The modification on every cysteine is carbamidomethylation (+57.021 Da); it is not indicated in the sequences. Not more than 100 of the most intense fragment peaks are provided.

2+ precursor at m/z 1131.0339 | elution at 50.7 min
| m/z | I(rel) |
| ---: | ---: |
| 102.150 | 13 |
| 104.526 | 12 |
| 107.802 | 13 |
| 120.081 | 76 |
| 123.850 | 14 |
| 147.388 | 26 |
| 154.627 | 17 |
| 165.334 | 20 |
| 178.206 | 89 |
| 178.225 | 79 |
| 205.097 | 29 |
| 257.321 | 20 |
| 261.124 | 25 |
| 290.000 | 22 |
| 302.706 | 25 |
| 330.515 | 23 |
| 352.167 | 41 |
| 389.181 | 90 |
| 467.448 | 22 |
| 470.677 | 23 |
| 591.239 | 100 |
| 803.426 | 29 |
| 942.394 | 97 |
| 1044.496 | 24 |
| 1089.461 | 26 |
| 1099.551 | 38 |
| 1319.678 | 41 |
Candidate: LKESLMTPGSGAFPYQSDFW
Match probability: 90%
Not ruled out: nothing close
Modified residues: none
Chemical formula: C105H149N23O31S
Theoretical neutral mass: 2260.0511 Da
Mass error: +1.0 ppm
Share of listed intensity explained: 51%
Bonds covered: 5 of 19
Neutral mass: 2260.053 Da
Specificity: one end was not made by the enzyme
Residues the ladder does not order: L1-T7, P8-A12, P14-D18
Labelled peaks: 120.081 imm. F, 205.097 y1, 352.167 y2, 389.181 int PYQ, 591.239 int PYQSD, 803.426 b7, 942.394 y7, 1089.461 y8, 1319.678 b13

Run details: The sample: run type: standard; material: synthetic tryptic peptide pool. The measurements used Orbitrap Fusion ETD as the mass spectrometer and HCD for fragmentation. These are synthetic peptides, not a digest.